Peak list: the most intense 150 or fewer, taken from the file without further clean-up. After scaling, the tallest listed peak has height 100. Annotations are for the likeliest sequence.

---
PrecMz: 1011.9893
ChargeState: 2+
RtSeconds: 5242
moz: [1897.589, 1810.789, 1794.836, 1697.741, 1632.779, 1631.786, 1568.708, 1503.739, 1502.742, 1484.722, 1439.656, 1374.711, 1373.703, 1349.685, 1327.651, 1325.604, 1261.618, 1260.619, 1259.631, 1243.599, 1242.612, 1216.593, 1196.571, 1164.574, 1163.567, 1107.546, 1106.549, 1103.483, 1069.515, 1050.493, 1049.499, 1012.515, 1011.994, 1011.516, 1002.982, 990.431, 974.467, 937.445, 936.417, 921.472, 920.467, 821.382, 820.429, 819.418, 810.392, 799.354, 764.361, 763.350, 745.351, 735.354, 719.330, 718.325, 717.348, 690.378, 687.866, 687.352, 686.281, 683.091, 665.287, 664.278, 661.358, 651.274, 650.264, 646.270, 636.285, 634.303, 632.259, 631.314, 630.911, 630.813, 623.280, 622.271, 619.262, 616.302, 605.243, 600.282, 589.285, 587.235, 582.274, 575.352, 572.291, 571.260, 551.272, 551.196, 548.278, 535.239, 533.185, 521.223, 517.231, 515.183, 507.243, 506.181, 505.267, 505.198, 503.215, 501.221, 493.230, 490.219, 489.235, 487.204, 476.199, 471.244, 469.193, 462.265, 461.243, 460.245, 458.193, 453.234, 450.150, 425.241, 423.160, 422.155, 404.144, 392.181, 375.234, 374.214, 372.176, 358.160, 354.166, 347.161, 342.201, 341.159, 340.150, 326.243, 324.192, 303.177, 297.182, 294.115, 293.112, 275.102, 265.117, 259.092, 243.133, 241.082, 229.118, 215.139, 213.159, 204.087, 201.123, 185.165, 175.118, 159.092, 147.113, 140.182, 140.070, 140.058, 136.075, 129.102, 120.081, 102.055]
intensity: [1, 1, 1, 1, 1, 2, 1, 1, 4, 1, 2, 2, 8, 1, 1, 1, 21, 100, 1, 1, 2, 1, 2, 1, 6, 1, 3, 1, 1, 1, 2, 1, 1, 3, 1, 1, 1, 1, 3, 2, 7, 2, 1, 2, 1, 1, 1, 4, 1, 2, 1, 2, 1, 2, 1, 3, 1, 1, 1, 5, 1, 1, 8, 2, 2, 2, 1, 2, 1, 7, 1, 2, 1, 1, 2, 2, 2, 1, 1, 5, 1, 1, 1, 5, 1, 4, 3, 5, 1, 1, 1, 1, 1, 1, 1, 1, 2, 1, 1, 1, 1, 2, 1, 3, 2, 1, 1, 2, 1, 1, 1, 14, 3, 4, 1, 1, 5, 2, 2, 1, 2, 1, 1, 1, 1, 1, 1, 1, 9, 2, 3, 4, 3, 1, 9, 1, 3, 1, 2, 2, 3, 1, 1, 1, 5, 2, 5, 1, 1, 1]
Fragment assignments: 175.118 is y_1, 375.234 is y_3, 462.265 is y_4, 575.352 is y_5, 690.378 is y_6, 819.418 is y_7, 920.467 is y_8, 1106.549 is y_9, 1163.567 is y_10, 1260.619 is y_11, 630.813 is y_11 2+, 1373.703 is y_12, 687.352 is y_12 2+, 1502.742 is y_13, 1631.786 is y_14, 1794.836 is y_15, 229.118 is b_2, 392.181 is b_3, 521.223 is b_4, 650.264 is b_5, 763.350 is b_6, 1242.612 is y_11-H2O, 1243.599 is y_11-NH3, 1484.722 is y_13-H2O, 503.215 is b_4-H2O, 632.259 is b_5-H2O, 201.123 is a_2, 493.230 is a_4, 622.271 is a_5, 735.354 is a_6, 1002.982 is precursor-H2O 2+, 215.139 is internal EL-CO, 241.082 is internal EE-H2O, 243.133 is internal EL, 259.092 is internal EE, 265.117 is internal EY-CO, 275.102 is internal EY-H2O, 293.112 is internal EY, 340.150 is internal EDI-H2O, 341.159 is internal PGW, 354.166 is internal EEL-H2O, 358.160 is internal EDI, 372.176 is internal EEL, 404.144 is internal EYE-H2O, 422.155 is internal EYE, 535.239 is internal YEEL, 551.196 is internal EYEE, 686.281 is internal PGWTED, 102.055 is E immonium, 136.075 is Y immonium, 159.092 is W immonium, 294.115 is internal EY isotope, 423.160 is internal EYE isotope, 623.280 is a_5 isotope, 631.314 is y_11 2+ isotope, 820.429 is y_7 isotope, 921.472 is y_8 isotope, 1107.546 is y_9 isotope, 1164.574 is y_10 isotope, 1261.618 is y_11 isotope, 1374.711 is y_12 isotope, 1503.739 is y_13 isotope, 1632.779 is y_14 isotope
Peptide: VEYEELPGWTEDISSIR
Match confidence: 0.99
Modified residues: none
Calculated mass: 2021.9582 Da
Error: +2.9 ppm
Matched intensity: 75%
Backbone bonds with an ion: 14 of 16
Protein: Adenylosuccinate synthetase, chloroplastic (PURA, A0A176VFQ6)
Species: Marchantia polymorpha
Precursor neutral mass: 2021.964 Da

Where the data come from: The material is from Marchantia polymorpha. Sample conditions: run type: fraction series; material: thallus with rhizoids; pooled conditions: Tak-1, Tak-2, Mpfer-1, Mpmri-1; extract: strong cation exchange fractionation; fraction: SCX fraction 6. The protein sample was treated with trypsin for digestion. MS/MS on Q Exactive Plus, fragmentation by HCD.